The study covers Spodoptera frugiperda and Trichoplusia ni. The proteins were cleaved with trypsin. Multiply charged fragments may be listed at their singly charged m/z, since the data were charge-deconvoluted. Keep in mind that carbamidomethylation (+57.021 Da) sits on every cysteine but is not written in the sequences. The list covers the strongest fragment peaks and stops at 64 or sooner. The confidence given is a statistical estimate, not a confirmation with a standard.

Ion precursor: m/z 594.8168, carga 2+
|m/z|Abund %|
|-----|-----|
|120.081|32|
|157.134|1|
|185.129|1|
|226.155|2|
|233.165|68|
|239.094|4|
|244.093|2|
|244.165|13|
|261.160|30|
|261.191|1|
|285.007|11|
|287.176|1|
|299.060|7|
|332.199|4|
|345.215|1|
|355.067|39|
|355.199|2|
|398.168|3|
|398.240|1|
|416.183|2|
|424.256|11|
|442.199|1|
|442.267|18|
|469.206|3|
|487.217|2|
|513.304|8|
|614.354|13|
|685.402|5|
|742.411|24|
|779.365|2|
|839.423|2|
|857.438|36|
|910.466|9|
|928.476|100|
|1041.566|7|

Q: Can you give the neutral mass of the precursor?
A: The m/z less the proton mass (1.00728), all multiplied by 2, is 1187.619 Da.

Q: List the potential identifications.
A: FLADGATAPTPK
How sure: 0.99
Next best: none found

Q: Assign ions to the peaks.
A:
120.081,imm. F
157.134,int LA-CO
185.129,int LA
226.155,y(2)-H2O
233.165,a(2)
244.093,int ADG
244.165,y(2)
261.160,b(2)
332.199,b(3)
345.215,y(3)
424.256,y(4)-H2O
442.267,y(4)
513.304,y(5)
614.354,y(6)
742.411,y(8)
839.423,y(9)-H2O
857.438,y(9)
910.466,y(10)-H2O
928.476,y(10)
1041.566,y(11)

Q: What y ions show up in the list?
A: y2, y3, y4, y5, y6, y8, y9, y10 and y11.

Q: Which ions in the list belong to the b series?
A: b2 and b3.

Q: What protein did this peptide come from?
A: LOW QUALITY PROTEIN: CLIP-associating protein (LOC118280082, A0A9R0F4G4, Spodoptera frugiperda), residues 985 to 996 (not unique: other genes encoding it, 2).

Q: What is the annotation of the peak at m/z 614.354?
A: m/z 614.354 = y(6); the last 6 residues (TAPTPK), charge 1+.